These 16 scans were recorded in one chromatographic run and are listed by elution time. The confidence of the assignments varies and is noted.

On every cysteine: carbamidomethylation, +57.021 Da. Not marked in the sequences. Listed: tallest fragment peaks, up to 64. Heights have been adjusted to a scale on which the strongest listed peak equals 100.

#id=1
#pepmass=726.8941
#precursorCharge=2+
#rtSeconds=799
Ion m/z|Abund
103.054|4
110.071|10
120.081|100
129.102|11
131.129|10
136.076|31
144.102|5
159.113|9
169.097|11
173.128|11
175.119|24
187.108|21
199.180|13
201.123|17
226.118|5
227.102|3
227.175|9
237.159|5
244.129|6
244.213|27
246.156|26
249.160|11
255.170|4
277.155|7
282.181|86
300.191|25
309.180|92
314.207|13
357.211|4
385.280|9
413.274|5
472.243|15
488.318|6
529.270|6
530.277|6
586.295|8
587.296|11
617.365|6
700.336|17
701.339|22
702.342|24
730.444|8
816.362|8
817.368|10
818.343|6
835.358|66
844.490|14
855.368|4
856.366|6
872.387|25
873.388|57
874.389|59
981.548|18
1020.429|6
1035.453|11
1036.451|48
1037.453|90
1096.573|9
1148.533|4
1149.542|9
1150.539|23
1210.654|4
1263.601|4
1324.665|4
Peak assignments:
- y1, 175.119
- y4, 488.318
- y5, 617.365
- y6, 730.444
- y7, 844.490
- y8, 981.548
- y9, 1096.573
- b2, 244.129
- b3, 357.211
- b4, 472.243
- b2-H2O, 226.118
- b2-NH3, 227.102
- immonium H, 110.071
Proposed peptides:
#1 KDIDHNIESIIR (90%)
Formula: C62H105N19O21 | Calculated monoisotopic mass: 1451.7732 Da | Source protein: Formamidase (amiF, O25836) | Residues: 30-41

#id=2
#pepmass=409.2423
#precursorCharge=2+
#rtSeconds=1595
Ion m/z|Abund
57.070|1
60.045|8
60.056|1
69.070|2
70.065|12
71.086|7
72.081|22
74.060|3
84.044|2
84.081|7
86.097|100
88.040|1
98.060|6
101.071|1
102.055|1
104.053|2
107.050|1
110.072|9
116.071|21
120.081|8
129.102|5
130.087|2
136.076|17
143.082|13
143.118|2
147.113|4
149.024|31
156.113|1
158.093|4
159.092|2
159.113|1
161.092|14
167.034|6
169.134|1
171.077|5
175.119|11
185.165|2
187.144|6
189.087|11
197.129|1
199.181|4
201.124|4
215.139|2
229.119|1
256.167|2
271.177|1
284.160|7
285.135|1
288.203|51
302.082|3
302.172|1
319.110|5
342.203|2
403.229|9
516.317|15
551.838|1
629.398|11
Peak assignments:
- y1, 175.119
- y2, 288.203
- y3, 403.229
- y4, 516.317
- y5, 629.398
- b2, 189.087
- b3, 302.172
- y1-NH3, 158.093
- y2-NH3, 271.177
- b2-H2O, 171.077
- b3-H2O, 284.160
- a1, 60.045
- a2, 161.092
- int(TI-CO), 187.144
- int(TI-H2O), 197.129
- int(LD-CO), 201.124
- int(TI), 215.139
- int(LD), 229.119
- int(ILD), 342.203
- immonium T, 74.060
- immonium L/I, 86.097
- immonium D, 88.040
Proposed peptides:
#1 STILDLR (99%)
Formula: C35H64N10O12 | Calculated monoisotopic mass: 816.4705 Da

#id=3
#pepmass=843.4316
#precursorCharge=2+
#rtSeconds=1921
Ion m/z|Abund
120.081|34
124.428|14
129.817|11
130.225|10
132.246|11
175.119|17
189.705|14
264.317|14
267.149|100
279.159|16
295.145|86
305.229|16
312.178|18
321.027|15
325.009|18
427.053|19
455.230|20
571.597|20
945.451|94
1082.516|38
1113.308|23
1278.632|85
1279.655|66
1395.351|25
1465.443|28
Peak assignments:
- y1, 175.119
- y8, 945.451
- y9, 1082.516
- y11, 1278.632
- b2, 295.145
- b8-H2O^2, 455.230
- a2, 267.149
- immonium F, 120.081
Proposed peptides:
#1 FFLPVHGEYNHVAR (90%)
Formula: C80H112N22O19 | Calculated monoisotopic mass: 1684.8474 Da | Source protein: Ribonuclease J (rnj, P56185) | Residues: 519-532

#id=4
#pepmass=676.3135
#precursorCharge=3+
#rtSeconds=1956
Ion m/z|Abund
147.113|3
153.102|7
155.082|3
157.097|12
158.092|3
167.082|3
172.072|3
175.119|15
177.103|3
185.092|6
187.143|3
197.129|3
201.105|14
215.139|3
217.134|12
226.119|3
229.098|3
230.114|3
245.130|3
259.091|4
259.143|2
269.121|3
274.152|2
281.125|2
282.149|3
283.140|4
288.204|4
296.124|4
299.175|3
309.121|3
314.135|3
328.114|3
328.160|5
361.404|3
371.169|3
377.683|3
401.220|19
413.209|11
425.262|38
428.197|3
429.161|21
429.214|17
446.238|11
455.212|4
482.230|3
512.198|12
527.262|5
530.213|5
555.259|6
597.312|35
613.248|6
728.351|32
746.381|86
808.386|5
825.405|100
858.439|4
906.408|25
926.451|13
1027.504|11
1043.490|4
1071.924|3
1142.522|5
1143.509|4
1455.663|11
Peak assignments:
- y1, 175.119
- y2, 288.204
- y3, 425.262
- y5, 597.312
- y6, 728.351
- y7, 825.405
- y7^2, 413.209
- y8, 926.451
- y9, 1027.504
- y10, 1142.522
- y13, 1455.663
- b2, 157.097
- b4, 328.160
- y1-NH3, 158.092
- y7-NH3, 808.386
- y8-NH3^2, 455.212
- b6-NH3, 555.259
- int(GP), 155.082
- int(PS-H2O), 167.082
- int(GN), 172.072
- int(PS), 185.092
- int(PM-CO), 201.105
- int(PF-CO), 217.134
- int(PM), 229.098
- int(PF), 245.130
- int(PSE-H2O), 296.124
- int(PSE), 314.135
- int(PSED), 429.161
- int(PFPS), 429.214
- int(PSEDT), 530.213
Proposed peptides:
#1 VGNGPFPSEDTTPMGDHLR (99%)
Formula: C86H131N25O30S | Calculated monoisotopic mass: 2025.9214 Da | Source protein: Adenylosuccinate synthetase (purA, P56137) | Residues: 264-282

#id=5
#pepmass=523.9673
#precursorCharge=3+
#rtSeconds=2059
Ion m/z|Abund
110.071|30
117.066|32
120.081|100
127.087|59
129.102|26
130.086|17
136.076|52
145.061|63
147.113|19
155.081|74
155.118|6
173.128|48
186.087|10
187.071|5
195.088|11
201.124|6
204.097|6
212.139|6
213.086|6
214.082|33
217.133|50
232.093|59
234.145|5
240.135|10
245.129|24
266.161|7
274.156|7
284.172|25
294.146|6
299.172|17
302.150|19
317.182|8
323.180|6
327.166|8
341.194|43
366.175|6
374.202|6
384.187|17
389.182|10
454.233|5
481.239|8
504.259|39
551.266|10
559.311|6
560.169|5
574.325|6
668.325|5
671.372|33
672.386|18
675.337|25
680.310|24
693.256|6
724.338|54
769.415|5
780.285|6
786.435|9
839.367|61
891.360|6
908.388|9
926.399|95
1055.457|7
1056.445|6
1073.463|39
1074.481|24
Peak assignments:
- y1, 147.113
- y5, 574.325
- y6, 671.372
- b5, 559.311
- b6, 672.386
- b7, 786.435
- y1-H2O, 129.102
- y1-NH3, 130.086
- y2-NH3, 201.124
- b7-NH3, 769.415
Proposed peptides:
#1 KLSETLNIPLNEAK (90%)
Formula: C69H120N18O23 | Calculated monoisotopic mass: 1568.8774 Da

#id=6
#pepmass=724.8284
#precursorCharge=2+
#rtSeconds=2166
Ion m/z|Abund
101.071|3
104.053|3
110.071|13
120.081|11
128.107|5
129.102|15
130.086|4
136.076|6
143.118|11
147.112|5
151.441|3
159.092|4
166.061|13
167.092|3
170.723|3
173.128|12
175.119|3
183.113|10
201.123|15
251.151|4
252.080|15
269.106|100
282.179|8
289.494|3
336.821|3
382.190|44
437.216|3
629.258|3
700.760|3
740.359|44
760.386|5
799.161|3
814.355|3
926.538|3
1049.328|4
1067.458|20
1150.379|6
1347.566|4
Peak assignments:
- y1, 147.112
- y6, 740.359
- y9, 1067.458
- b2, 269.106
- b3, 382.190
- y1-H2O, 129.102
- y1-NH3, 130.086
- int(HI), 251.151
- int(PDDPGF), 629.258
- immonium M, 104.053
- immonium H, 110.071
- immonium F, 120.081
- immonium Y, 136.076
Proposed peptides:
#1 MHIPDDPGFYEK (90%)
Formula: C66H93N15O20S | Calculated monoisotopic mass: 1447.6442 Da

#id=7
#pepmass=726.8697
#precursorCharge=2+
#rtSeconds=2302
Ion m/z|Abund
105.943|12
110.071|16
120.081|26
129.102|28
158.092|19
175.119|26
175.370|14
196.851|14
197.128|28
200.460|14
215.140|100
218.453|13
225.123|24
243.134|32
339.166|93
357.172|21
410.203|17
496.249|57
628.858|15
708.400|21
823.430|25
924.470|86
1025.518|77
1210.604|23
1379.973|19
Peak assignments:
- y1, 175.119
- y4, 496.249
- y6, 708.400
- y7, 823.430
- y8, 924.470
- y9, 1025.518
- y11, 1210.604
- b2, 243.134
- b3, 357.172
- y1-NH3, 158.092
- b2-H2O, 225.123
- b3-H2O, 339.166
- b4-H2O, 410.203
- a2, 215.140
Proposed peptides:
#1 EINATTDIVASYR (99%)
Formula: C62H101N17O23 | Calculated monoisotopic mass: 1451.7256 Da

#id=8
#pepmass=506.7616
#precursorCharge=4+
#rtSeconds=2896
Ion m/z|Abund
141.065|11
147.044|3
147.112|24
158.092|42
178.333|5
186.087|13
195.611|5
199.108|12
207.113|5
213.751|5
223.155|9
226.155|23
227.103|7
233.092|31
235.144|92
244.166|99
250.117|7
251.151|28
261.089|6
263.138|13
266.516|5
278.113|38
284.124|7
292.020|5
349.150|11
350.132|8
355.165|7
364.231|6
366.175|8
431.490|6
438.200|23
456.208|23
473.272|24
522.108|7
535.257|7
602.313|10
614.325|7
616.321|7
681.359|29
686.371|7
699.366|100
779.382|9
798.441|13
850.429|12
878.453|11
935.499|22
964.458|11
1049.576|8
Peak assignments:
- y1, 147.112
- y2, 244.166
- y5, 473.272
- y6, 602.313
- y7, 699.366
- y8, 798.441
- y9, 935.499
- b2, 263.138
- y2-H2O, 226.155
- y7-H2O, 681.359
- a2, 235.144
- int(NA-CO), 158.092
- int(NA), 186.087
- int(TP), 199.108
- int(LH-CO), 223.155
- int(PE), 227.103
- int(YN-CO), 250.117
- int(LH), 251.151
- int(YN), 278.113
- int(PEG), 284.124
- int(YNA), 349.150
- int(AYD), 350.132
- int(LHL), 364.231
- int(DLH), 366.175
- int(PEGAT), 456.208
Proposed peptides:
#1 VYNAYDLHLHVPEGATPK (90%)
Formula: C93H138N24O27 | Calculated monoisotopic mass: 2023.0163 Da | Source protein: Lon protease (lon, P55995) | Residues: 720-737

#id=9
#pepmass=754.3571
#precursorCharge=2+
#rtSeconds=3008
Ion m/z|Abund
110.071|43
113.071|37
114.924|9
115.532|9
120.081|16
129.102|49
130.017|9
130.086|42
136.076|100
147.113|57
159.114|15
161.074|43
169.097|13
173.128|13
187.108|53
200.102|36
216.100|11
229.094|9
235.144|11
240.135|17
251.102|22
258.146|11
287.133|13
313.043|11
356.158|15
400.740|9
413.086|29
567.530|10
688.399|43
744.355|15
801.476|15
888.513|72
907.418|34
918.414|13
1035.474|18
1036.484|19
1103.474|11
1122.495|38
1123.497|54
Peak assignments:
- y1, 147.113
- y6, 744.355
- y7, 907.418
- y9, 1035.474
- y10, 1122.495
- b2, 187.108
- b3, 258.146
- y1-H2O, 129.102
- y1-NH3, 130.086
- b2-H2O, 169.097
- b3-H2O, 240.135
- a2, 159.114
- int(AQ), 200.102
- int(QS), 216.100
- int(YS), 251.102
- int(SAQ), 287.133
- immonium F, 120.081
- immonium Y, 136.076
- y9+i, 1036.484
Proposed peptides:
#1 VSAQSGAYSFESFK (99%)
Formula: C68H98N16O23 | Calculated monoisotopic mass: 1506.6991 Da | Source protein: 4-hydroxythreonine-4-phosphate dehydrogenase (pdxA, O26103) | Residues: 79-92

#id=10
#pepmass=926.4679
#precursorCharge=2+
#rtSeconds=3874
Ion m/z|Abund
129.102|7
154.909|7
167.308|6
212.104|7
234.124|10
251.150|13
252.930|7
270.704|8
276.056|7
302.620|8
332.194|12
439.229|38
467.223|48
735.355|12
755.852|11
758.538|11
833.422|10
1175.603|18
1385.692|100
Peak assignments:
- y3, 332.194
- y7, 833.422
- y12, 1385.692
- b4, 467.223
- y1-H2O, 129.102
- a4, 439.229
- int(PN), 212.104
- int(IH), 251.150
Proposed peptides:
#1 TDIHPNLEVVCLENAK (60%)

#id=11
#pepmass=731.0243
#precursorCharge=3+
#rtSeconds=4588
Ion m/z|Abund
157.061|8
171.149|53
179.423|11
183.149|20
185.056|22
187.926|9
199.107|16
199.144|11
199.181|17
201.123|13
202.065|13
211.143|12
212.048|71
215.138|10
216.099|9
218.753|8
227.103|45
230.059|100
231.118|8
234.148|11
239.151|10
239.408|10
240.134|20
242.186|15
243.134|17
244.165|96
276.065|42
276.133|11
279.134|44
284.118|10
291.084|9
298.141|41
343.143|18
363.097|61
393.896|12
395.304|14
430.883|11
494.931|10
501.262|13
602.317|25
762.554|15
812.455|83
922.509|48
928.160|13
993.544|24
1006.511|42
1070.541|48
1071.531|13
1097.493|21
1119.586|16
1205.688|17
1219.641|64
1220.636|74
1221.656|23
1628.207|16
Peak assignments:
- y2, 244.165
- y4, 501.262
- y5, 602.317
- y7, 812.455
- y9, 1070.541
- b2, 276.065
- b3, 363.097
Proposed peptides:
#1 CDSLELFQKEEPITQEPK (90%)
Formula: C95H151N23O34S | Calculated monoisotopic mass: 2190.0515 Da

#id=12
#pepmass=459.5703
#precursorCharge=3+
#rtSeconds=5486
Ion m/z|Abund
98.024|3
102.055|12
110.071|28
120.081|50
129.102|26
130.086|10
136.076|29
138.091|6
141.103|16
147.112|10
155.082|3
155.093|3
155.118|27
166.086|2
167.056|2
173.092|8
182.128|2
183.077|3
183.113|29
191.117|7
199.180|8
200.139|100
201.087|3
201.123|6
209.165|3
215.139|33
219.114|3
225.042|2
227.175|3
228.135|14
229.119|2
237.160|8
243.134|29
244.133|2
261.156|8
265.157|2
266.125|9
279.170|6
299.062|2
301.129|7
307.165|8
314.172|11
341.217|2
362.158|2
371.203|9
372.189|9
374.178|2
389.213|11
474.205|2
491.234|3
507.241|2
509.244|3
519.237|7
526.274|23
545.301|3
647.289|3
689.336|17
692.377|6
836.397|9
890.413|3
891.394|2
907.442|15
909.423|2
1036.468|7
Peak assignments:
- y1, 147.112
- y2, 261.156
- y3, 389.213
- y4, 526.274
- y5, 689.336
- y6, 836.397
- y7, 907.442
- y8, 1036.468
- b2, 228.135
- b3, 341.217
- y1-H2O, 129.102
- y1-NH3, 130.086
- y2-NH3, 244.133
- y3-H2O, 371.203
- y3-NH3, 372.189
- y4-NH3, 509.244
- y7-NH3, 890.413
- a2, 200.139
- int(EA-CO), 173.092
- int(EA-H2O), 183.077
- int(AF-CO), 191.117
- int(LL-CO), 199.180
- int(EA), 201.087
- int(LE-CO), 215.139
- int(AF), 219.114
- int(LL), 227.175
- int(LE), 243.134
- int(HQ), 266.125
- int(YH), 301.129
- int(LEA), 314.172
- int(AFYH), 519.237
- immonium E, 102.055
- immonium H, 110.071
- immonium F, 120.081
- immonium Y, 136.076
Proposed peptides:
#1 NLLEAFYHQNK (99%)
Formula: C63H93N17O18 | Calculated monoisotopic mass: 1375.6884 Da

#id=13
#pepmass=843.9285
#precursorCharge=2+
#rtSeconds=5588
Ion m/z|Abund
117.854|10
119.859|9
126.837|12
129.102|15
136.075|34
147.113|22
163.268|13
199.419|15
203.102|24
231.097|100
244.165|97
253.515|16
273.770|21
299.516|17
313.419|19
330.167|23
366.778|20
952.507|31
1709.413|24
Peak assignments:
- y1, 147.113
- y2, 244.165
- y8, 952.507
- b2, 231.097
- b3, 330.167
- y1-H2O, 129.102
- a2, 203.102
- immonium Y, 136.075
Proposed peptides:
#1 TEVYELACHLNIPK (90%)
Formula: C75H119N19O23S | Calculated monoisotopic mass: 1685.8447 Da | Source protein: NH(3)-dependent NAD(+) synthetase (nadE, A0AAW8XD34) | Residues: 162-175

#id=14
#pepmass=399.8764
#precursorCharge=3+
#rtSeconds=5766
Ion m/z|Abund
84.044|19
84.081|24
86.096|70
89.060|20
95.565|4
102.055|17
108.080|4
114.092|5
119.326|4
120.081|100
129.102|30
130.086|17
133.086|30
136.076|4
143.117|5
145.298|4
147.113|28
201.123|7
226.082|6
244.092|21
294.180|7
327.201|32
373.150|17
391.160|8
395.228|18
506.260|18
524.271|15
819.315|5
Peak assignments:
- y1, 147.113
- y2, 294.180
- y3, 395.228
- y4, 524.271
- b2, 244.092
- b3, 391.160
- y1-H2O, 129.102
- y1-NH3, 130.086
- y4-H2O, 506.260
- b2-H2O, 226.082
- b3-H2O, 373.150
- a1, 102.055
- immonium E-H2O, 84.044
- immonium K-NH3, 84.081
- immonium L/I, 86.096
- immonium F, 120.081
Proposed peptides:
#1 ENFLAVETFK (99%)
Formula: C56H84N12O17 | Calculated monoisotopic mass: 1196.6077 Da

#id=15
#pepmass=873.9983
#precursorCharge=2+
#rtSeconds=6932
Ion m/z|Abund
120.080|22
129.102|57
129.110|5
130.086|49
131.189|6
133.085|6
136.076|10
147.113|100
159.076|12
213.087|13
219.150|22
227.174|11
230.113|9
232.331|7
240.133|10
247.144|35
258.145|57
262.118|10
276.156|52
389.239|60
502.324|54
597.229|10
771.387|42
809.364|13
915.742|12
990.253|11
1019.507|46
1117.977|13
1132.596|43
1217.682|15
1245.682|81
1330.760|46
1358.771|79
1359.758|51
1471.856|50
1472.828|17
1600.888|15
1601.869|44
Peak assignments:
- y1, 147.113
- y2, 276.156
- y3, 389.239
- y4, 502.324
- b2, 247.144
- b9, 1019.507
- b10, 1132.596
- b11, 1245.682
- b12, 1358.771
- b13, 1471.856
- b14, 1600.888
- y1-H2O, 129.102
- y1-NH3, 130.086
- y2-H2O, 258.145
- a2, 219.150
- a11, 1217.682
- a12, 1330.760
- int(IL), 227.174
- immonium F, 120.080
Proposed peptides:
#1 VFFGNRPSNILLLEK (99%)
Formula: C82H131N21O21 | Calculated monoisotopic mass: 1745.9828 Da | Source protein: Glucose-6-phosphate isomerase (pgi, O25781) | Residues: 458-472

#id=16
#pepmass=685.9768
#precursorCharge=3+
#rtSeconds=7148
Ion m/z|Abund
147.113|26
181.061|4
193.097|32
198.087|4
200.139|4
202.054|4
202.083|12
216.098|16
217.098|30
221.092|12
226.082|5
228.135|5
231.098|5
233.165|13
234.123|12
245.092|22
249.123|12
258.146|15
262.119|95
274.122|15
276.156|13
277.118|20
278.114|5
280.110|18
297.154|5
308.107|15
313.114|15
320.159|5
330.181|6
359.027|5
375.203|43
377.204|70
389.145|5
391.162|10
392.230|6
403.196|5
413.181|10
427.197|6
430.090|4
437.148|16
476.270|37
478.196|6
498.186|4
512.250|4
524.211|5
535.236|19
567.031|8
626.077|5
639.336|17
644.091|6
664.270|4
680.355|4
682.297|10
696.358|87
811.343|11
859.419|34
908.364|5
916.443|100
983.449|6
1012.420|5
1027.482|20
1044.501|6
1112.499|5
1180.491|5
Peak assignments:
- y1, 147.113
- y2, 276.156
- y3, 377.204
- y4, 476.270
- y5, 639.336
- y6, 696.358
- y7, 859.419
- y8, 916.443
- y9, 1044.501
- b2, 262.119
- b3, 375.203
- b4, 535.236
- b5, 682.297
- b6, 811.343
- b8, 1012.420
- y2-H2O, 258.146
- y9-NH3, 1027.482
- b2-NH3, 245.092
- b7-NH3, 908.364
- a2, 234.123
- int(GY-CO), 193.097
- int(SQ-H2O), 198.087
- int(NL-CO), 200.139
- int(NS), 202.083
- int(SQ), 216.098
- int(GY), 221.092
- int(NL), 228.135
- int(TE), 231.098
- int(FE-CO), 249.123
- int(LC), 274.122
- int(FE), 277.118
- int(GYG), 278.114
- int(CF-CO), 280.110
- int(CF), 308.107
- int(GYV), 320.159
- int(FEN), 391.162
- int(CFE), 437.148
- int(FENS), 478.196
Proposed peptides:
#1 FNLCFENSQGYGYVTEK (99%)
Formula: C92H130N22O30S | Calculated monoisotopic mass: 2054.9044 Da

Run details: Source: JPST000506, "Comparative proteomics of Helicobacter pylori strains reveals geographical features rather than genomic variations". Recorded for this sample: organism: Helicobacter pylori. enzyme=trypsin.